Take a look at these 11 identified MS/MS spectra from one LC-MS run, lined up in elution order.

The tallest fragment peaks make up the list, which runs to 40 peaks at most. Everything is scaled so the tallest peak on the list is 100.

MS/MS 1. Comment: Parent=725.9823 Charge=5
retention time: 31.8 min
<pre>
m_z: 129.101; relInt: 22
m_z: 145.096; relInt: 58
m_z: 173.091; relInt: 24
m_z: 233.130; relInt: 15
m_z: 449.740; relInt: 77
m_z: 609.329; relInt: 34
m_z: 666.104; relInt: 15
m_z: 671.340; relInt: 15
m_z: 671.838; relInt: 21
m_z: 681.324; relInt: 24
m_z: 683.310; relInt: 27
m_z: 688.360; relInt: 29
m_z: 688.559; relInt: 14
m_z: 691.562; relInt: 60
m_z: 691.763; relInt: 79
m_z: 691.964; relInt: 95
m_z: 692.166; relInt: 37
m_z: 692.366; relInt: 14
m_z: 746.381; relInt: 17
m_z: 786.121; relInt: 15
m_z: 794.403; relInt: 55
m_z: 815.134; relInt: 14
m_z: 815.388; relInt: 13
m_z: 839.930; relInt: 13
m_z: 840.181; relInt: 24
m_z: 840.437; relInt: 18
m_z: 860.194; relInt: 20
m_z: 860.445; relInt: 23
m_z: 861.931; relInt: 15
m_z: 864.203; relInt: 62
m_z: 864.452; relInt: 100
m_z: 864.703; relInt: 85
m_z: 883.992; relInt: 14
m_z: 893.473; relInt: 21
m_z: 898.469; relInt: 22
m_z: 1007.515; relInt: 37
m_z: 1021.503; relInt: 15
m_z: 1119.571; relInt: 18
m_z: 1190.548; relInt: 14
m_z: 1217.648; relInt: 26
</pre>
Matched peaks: y1-18 (129.101), a2 (145.096), b2 (173.091), y10(2+) (609.329), y5 (681.324), y30(5+) (691.562), y30(5+) M+1 (691.763), y30(5+) M+2 (691.964), y30(5+) M+3 (692.166), y6 (794.403), y15(2+) (883.992), y7 (893.473), y8 (1007.515), y29(3+) (1119.571), y10 (1217.648)
Rank 1: TAPNSNKTHTEQNNPPKPQKPVPLNVLQDQYK - 0.90

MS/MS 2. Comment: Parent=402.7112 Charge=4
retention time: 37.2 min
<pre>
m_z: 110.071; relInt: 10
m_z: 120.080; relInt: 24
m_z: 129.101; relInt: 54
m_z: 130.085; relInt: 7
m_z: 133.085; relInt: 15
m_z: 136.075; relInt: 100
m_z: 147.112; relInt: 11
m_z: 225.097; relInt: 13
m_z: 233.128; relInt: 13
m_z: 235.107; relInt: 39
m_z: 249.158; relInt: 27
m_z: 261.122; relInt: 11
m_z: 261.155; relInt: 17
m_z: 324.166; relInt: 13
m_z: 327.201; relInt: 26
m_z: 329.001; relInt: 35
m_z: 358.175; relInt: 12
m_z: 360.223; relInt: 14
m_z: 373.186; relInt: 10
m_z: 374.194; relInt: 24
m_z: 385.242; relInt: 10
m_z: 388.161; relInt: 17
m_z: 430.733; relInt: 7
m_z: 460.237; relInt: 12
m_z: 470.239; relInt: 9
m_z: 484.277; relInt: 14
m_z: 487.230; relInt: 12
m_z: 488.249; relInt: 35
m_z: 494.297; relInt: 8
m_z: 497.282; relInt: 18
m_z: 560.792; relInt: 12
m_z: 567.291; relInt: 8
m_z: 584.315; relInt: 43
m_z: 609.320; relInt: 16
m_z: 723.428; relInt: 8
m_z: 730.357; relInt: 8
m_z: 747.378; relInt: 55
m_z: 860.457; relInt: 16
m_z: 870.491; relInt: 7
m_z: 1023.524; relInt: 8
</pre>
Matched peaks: imm H (110.071), imm F (120.080), y1-18 (129.101), y1-17 (130.085), imm Y (136.075), y1 (147.112), int(SH) (225.097), int(PY-28) (233.128), a2 (235.107), int(PY) (261.122), y2 (261.155), int(SHV) (324.166), int(PPY) (358.175), y3 (360.223), b3-18 (373.186), y6(2+) (374.194), int(YSH) (388.161), y7(2+) (430.733), b4-18 (470.239), int(YSHV) (487.230), b4 (488.249), y4 (497.282), y9(2+) (560.792), b5-18 (567.291), y5 (584.315), y10(2+) (609.320), b6-18 (730.357), y6 (747.378), y7 (860.457), y8 (1023.524)
Rank 1: DFKPPYIYSHVNK - 0.99

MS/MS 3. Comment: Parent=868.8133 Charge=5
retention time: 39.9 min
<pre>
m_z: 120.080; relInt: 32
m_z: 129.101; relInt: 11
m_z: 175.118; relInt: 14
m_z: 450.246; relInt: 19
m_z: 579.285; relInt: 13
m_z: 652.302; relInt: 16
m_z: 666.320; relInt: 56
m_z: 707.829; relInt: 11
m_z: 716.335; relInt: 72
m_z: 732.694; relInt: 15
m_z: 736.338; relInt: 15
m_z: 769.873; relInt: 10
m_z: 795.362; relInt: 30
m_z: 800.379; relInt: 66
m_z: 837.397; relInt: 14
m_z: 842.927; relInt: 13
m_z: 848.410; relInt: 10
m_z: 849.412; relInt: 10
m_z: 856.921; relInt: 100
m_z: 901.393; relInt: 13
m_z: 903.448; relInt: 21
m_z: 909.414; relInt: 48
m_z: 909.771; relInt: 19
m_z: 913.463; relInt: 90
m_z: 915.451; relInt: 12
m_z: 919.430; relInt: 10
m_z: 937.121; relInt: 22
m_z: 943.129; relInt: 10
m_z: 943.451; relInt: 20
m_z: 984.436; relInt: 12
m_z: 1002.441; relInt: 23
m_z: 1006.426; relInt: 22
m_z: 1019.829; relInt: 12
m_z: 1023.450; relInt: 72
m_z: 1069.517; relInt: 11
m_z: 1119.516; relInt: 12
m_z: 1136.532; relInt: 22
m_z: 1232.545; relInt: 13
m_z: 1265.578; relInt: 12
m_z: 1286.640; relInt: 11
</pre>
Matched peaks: imm F (120.080), y1 (175.118), y3 (450.246), y4 (579.285), b11(2+) (652.302), y5 (666.320), b12-17(2+) (707.829), b12(2+) (716.335), y6 (795.362), b14(2+) (800.379), b15-17(2+) (848.410), b15(2+) (856.921), y7 (909.414), b16(2+) (913.463), b25(3+) (943.129), y8-17 (1006.426), y8 (1023.450), y9-17 (1119.516), y9 (1136.532), y10 (1265.578)
Rank 1: KLHQESEHANEQPAIIPQKDSSEETFTELNNESEFQR - 0.90

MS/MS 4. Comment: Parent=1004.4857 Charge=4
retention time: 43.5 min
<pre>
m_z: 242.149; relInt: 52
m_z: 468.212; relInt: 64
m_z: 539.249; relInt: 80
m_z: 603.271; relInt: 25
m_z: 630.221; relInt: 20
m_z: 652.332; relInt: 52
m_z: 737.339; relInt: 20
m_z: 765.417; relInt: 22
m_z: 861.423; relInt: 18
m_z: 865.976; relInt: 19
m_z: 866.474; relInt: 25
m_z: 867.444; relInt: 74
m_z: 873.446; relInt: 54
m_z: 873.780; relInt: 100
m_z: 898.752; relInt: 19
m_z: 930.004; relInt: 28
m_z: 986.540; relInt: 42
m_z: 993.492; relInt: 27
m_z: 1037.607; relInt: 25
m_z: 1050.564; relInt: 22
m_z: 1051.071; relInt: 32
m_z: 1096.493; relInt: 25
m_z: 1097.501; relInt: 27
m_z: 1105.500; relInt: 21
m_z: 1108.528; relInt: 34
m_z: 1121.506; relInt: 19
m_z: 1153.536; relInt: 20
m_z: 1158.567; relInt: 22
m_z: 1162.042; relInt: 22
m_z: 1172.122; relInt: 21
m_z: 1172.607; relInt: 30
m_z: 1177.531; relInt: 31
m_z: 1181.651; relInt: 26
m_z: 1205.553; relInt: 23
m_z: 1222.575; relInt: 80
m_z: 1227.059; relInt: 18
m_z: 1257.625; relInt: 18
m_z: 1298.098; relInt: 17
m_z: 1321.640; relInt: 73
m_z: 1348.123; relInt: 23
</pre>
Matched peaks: b2 (242.149), y4 (468.212), y5 (539.249), y11-17(2+) (603.271), y6 (652.332), y7 (765.417), b8-18 (867.444), y9 (993.492), b21-18(2+) (1096.493), b21(2+) (1105.500), y10 (1108.528), b22-17(2+) (1153.536), y11-64 (1158.567), b22(2+) (1162.042), y11-17 (1205.553), y11 (1222.575), b25(2+) (1298.098), y12 (1321.640)
Rank 1: LQANIM[+15.9949]TPHQPSANSNSNSNSITGNVVNDNNLLASM[+15.9949]SK - 0.90

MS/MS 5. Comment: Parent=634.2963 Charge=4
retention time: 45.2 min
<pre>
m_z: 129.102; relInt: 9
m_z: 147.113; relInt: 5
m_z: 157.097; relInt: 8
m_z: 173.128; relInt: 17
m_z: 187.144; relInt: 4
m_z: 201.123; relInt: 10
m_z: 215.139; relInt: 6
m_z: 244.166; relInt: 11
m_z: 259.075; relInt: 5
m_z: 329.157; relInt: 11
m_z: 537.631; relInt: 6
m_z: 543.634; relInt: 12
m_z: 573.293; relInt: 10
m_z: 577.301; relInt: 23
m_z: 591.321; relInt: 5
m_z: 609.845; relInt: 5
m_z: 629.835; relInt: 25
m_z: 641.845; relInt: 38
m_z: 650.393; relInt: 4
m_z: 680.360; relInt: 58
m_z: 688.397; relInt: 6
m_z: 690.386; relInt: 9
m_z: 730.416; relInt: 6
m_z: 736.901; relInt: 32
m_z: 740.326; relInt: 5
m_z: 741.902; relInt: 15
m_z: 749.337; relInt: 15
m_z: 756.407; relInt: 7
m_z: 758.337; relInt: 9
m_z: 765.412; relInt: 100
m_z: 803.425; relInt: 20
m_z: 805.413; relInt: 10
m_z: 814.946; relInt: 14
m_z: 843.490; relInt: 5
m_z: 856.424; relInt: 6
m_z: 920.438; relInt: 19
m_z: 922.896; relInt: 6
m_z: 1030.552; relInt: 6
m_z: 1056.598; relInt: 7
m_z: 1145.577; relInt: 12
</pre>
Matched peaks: y1-18 (129.102), y1 (147.113), y2 (244.166), b2-18 (259.075), y5 (577.301), y6 (690.386), b13-18(2+) (749.337), b13(2+) (758.337), y7 (805.413), y8 (920.438), b16(2+) (922.896)
Rank 1: EM[+15.9949]IDSHIKEASEEVDDLSM[+15.9949]VPK - 0.90

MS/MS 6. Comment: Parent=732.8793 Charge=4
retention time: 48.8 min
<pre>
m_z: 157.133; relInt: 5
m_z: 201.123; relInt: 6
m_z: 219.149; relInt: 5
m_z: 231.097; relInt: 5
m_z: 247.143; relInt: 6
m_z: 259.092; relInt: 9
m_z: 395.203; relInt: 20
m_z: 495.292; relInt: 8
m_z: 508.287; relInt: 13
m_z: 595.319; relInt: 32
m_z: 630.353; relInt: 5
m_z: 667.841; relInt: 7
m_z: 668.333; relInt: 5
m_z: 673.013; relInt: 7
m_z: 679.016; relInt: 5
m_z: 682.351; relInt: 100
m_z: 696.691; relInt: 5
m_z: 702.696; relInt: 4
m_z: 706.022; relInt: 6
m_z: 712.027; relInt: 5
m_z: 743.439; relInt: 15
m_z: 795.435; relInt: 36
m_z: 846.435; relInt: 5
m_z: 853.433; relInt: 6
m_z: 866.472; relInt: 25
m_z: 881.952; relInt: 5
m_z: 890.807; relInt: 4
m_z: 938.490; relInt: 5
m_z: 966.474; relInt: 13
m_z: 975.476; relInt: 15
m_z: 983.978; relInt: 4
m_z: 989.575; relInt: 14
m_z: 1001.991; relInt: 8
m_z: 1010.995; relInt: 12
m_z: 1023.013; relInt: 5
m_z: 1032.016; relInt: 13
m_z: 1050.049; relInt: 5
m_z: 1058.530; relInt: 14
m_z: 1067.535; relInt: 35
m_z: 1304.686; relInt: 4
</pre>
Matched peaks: int(IS) (201.123), a2 (231.097), b2 (259.092), y3 (395.203), y4 (508.287), y5 (595.319), y6 (682.351), b19(3+) (712.027), y7 (795.435), y8 (866.472), y24(3+) (890.807), b17-18(2+) (966.474), b17(2+) (975.476), b18-18(2+) (1023.013), b18(2+) (1032.016), y19(2+) (1050.049), b19-18(2+) (1058.530), b19(2+) (1067.535)
Rank 1: EEISDQKPIEHIKEGSEIAISSLGYR - 0.90

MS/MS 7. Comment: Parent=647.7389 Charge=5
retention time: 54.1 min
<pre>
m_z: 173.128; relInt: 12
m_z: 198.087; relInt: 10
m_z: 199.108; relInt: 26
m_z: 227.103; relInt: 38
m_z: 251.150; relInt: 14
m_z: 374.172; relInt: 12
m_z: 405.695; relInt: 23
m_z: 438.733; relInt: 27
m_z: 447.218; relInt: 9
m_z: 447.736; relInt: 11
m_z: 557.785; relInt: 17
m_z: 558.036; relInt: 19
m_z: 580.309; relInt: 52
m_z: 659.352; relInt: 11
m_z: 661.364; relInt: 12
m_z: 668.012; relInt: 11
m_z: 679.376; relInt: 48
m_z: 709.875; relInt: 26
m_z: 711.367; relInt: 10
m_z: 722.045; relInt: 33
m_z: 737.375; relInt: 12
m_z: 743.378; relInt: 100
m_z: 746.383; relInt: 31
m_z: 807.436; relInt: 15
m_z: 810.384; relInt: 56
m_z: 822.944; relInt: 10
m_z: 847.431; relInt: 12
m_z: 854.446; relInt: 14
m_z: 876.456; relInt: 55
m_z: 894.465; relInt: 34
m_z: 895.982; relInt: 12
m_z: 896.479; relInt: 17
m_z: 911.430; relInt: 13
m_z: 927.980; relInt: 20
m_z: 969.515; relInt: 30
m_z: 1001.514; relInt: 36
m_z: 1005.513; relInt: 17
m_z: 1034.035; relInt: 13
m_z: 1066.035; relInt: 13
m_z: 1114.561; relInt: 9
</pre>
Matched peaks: int(TP) (199.108), int(PE) (227.103), b2 (251.150), int(PEF) (374.172), y6(2+) (405.695), b8-18(2+) (438.733), y7-18(2+) (447.218), b8(2+) (447.736), b5 (580.309), b6-18 (661.364), y16(3+) (668.012), b6 (679.376), y18(3+) (743.378), y6-64 (746.383), b7 (807.436), y6 (810.384), y7-64 (847.431), y14(2+) (854.446), b8-18 (876.456), b8 (894.465), y15-64(2+) (895.982), y15-64(2+) M+1 (896.479), y7 (911.430), y15(2+) (927.980), y16-64(2+) (969.515), y16(2+) (1001.514), y17-64(2+) (1034.035), y17(2+) (1066.035), y18(2+) (1114.561)
Rank 1: IHSIEVQSLPEFFTNRIPSKTPEVYM[+15.9949]R - 0.90

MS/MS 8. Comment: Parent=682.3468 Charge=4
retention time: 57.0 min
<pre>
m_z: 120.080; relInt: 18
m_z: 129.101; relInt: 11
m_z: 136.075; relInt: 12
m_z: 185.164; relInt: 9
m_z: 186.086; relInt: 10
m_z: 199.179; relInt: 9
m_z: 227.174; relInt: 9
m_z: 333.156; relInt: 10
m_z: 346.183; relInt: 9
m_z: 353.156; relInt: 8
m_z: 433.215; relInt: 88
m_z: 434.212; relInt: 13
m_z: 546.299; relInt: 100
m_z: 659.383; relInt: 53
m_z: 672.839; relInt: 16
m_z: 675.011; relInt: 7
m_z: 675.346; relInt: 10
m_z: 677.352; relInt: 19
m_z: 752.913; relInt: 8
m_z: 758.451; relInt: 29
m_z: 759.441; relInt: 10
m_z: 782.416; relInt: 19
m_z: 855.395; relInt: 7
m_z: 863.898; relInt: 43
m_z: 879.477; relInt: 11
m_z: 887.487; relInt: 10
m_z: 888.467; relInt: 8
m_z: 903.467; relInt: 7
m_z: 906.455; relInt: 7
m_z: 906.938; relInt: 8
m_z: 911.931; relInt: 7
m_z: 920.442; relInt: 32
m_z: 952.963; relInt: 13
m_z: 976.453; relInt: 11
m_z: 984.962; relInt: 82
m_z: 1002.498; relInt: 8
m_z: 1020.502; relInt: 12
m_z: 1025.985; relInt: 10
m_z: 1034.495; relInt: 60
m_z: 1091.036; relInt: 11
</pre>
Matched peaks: imm F (120.080), imm Y (136.075), b2 (186.086), int(IL-28) (199.179), int(IL) (227.174), b3 (333.156), y3 (346.183), y4 (433.215), y5 (546.299), y6 (659.383), y7 (758.451), b14(2+) (863.898), y8 (887.487), b15-17(2+) (911.931), b15(2+) (920.442), b16-17(2+) (976.453), b16(2+) (984.962), b17-17(2+) (1025.985), b17(2+) (1034.495), b18(2+) (1091.036)
Rank 1: ANFYKENEAM[+15.9949]LRENIEVILSNGR - 0.90

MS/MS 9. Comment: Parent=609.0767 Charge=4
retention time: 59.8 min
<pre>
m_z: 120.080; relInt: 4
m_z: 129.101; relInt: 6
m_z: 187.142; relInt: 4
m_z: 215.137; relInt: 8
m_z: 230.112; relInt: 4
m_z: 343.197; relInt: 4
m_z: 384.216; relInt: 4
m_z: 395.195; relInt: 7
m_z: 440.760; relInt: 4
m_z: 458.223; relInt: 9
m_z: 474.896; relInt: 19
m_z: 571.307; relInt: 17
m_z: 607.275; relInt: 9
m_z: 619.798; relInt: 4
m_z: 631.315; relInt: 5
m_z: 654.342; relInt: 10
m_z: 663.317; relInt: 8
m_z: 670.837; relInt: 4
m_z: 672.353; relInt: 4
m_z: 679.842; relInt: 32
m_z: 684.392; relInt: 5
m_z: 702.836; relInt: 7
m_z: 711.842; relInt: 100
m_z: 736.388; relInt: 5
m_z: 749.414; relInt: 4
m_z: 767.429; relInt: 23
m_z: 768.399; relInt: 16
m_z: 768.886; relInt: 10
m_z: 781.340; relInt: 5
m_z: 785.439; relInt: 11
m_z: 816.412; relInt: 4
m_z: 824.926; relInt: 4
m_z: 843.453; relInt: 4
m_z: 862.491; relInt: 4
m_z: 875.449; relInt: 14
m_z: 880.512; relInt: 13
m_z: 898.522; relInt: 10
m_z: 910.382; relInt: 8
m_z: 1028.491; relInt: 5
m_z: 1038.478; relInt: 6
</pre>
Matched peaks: y1-18 (129.101), int(IT-28) (187.142), int(IT) (215.137), int(TQ) (230.112), int(TQL) (343.197), y3 (395.195), b4 (458.223), y13(3+) (474.896), b5 (571.307), y5 (607.275), y11(2+) (619.798), y12-64(2+) (631.315), y12(2+) (663.317), y13-64(2+) (679.842), b6 (684.392), y13-18(2+) (702.836), y13(2+) (711.842), b7-18 (767.429), y7 (781.340), b7 (785.439), y15-17(2+) (816.412), y15(2+) (824.926), y16-64(2+) (843.453), y16(2+) (875.449), b8-18 (880.512), b8 (898.522), y8 (910.382), y9 (1038.478)
Rank 1: LDTQLITLLPSSLKESSPDTM[+15.9949]K - 0.99

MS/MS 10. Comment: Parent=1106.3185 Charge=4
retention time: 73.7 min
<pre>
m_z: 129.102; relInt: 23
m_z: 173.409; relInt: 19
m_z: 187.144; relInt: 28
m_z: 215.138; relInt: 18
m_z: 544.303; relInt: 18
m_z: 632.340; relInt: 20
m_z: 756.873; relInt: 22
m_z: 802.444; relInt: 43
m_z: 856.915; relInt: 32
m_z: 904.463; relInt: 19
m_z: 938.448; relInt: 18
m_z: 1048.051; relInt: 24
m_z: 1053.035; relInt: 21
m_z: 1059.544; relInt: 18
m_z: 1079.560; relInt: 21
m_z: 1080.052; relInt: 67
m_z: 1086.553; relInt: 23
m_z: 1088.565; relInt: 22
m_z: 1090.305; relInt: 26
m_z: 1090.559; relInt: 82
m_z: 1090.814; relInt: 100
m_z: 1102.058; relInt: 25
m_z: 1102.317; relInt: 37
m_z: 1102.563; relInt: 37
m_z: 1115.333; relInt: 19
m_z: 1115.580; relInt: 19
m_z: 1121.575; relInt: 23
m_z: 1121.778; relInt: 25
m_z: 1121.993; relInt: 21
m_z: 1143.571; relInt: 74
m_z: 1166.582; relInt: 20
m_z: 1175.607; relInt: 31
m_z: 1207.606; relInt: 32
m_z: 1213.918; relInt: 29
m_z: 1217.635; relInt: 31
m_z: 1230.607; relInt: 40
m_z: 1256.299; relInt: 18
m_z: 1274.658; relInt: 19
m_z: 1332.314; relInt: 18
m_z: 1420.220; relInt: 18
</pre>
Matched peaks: y1-18 (129.102), a2 (187.144), b2 (215.138), b5 (544.303), y6 (632.340), b12(2+) (756.873), y8 (802.444), b14(2+) (856.915), b15(2+) (938.448), y20-64(2+) (1048.051), y20(2+) (1080.052), parent-64(4+) (1090.305), parent-64(4+) M+1 (1090.559), parent-64(4+) M+2 (1090.814), parent-17(4+) (1102.058), parent-17(4+) M+1 (1102.317), parent-17(4+) M+2 (1102.563), y11 (1143.571), b30(3+) (1207.606), y22(2+) (1217.635), y12 (1230.607), y25(2+) (1420.220)
Rank 1: TLTLDLKEC[+57.0215]YQFAEYLFKPQLISDKFSPEDGLGPLM[+15.9949]AK - 0.90

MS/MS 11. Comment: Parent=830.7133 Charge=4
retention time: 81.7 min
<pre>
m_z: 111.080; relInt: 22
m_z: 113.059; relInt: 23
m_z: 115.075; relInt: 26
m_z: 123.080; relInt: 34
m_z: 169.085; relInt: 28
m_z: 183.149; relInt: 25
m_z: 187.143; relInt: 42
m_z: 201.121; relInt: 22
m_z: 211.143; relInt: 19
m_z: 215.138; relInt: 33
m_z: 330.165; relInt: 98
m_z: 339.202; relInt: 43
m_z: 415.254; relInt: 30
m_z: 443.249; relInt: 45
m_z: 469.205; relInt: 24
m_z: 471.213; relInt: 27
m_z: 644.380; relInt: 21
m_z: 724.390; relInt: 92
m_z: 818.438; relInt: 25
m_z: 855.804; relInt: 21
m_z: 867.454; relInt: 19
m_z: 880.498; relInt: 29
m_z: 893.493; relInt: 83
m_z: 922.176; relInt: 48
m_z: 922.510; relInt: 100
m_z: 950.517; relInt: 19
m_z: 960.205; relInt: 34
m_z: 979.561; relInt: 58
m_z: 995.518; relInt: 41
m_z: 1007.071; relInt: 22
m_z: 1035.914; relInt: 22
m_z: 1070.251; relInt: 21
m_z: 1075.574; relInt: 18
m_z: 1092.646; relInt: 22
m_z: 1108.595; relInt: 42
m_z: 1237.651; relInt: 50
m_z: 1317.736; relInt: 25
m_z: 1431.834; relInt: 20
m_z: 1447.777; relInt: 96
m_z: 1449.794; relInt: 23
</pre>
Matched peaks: int(LP-28) (183.149), a2 (187.143), int(LS) (201.121), int(LP) (211.143), b2 (215.138), b3 (330.165), int(PLQ) (339.202), a4 (415.254), b4 (443.249), y12(2+) (724.390), y7 (880.498), y15(2+) (893.493), y24(3+) (922.176), y24(3+) M+1 (922.510), y8 (995.518), y27(3+) (1035.914), y9 (1108.595), y10 (1237.651), y12 (1447.777)
Rank 1: LTDLLSLINSTHLLPLQPIEIDYTVRVDK - 0.90

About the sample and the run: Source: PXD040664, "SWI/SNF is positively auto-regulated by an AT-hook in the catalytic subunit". The origin of the sample is Saccharomyces cerevisiae. FLAG-purified SWI/SNF with 29N59 nucleosomes and Gal4-VP16, BS3 crosslinked, TCA precipitated, reduced, alkylated, trypsin digested, C18 desalted, strong cation exchange fractionated; LTQ Orbitrap Elite; pLink and Nexus crosslink search. For digestion, trypsin was used. Acquired on LTQ Orbitrap Elite with HCD.